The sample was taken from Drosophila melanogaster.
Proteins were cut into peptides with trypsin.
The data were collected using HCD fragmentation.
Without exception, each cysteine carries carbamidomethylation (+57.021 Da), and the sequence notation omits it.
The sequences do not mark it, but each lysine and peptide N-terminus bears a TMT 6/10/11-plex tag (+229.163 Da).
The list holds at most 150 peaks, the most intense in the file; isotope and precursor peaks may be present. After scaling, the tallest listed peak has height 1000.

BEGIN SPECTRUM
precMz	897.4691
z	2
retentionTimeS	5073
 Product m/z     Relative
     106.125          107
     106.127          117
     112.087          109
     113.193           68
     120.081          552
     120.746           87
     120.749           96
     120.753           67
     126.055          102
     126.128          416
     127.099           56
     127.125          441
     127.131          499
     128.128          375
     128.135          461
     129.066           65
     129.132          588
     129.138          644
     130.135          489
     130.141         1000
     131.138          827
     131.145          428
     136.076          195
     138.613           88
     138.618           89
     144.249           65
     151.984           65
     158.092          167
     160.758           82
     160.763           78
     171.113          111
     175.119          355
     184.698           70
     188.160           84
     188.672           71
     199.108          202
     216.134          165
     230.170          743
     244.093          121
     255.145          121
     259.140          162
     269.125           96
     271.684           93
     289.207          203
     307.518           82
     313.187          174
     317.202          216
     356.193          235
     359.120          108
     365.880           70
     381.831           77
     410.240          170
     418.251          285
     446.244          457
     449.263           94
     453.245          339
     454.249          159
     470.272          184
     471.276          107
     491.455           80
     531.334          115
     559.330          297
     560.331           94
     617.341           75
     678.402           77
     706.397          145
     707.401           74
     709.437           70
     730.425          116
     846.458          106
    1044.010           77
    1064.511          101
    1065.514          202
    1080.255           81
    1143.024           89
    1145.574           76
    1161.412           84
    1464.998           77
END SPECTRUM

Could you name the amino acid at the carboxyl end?
Arginine, R.

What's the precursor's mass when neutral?
(m/z − 1.00728) × 2 = 1792.924 Da.

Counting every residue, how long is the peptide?
It has 13 residues.

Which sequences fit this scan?
1. SELFQDDLFPPTR: very high

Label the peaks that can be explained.
175.12 = y1; 470.27 = y4; 617.34 = y5; 730.43 = y6; 317.20 = b1; 446.24 = b2; 559.33 = b3; 706.40 = b4; 1064.51 = b7; 158.09 = y1-NH3; 259.14 = y2-NH3; 356.19 = y3-NH3; 453.25 = y4-NH3; 289.21 = a1; 418.25 = a2; 531.33 = a3; 678.40 = a4; 171.11 = internal PT-CO; 199.11 = internal PT; 244.09 = internal QD; 359.12 = internal QDD; 112.09 = immonium R-NH3; 120.08 = immonium F; 230.17 = intact tag; 126.13 = reporter; 127.13 = reporter; 127.13 = reporter; 128.13 = reporter; 128.14 = reporter; 129.13 = reporter; 129.14 = reporter; 130.14 = reporter; 130.14 = reporter; 131.14 = reporter; 131.15 = reporter; 454.25 = y4-NH3 isotope; 471.28 = y4 isotope; 560.33 = b3 isotope; 707.40 = b4 isotope

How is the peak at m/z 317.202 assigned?
m/z 317.202 is b1: the first residue (S), charge 1+.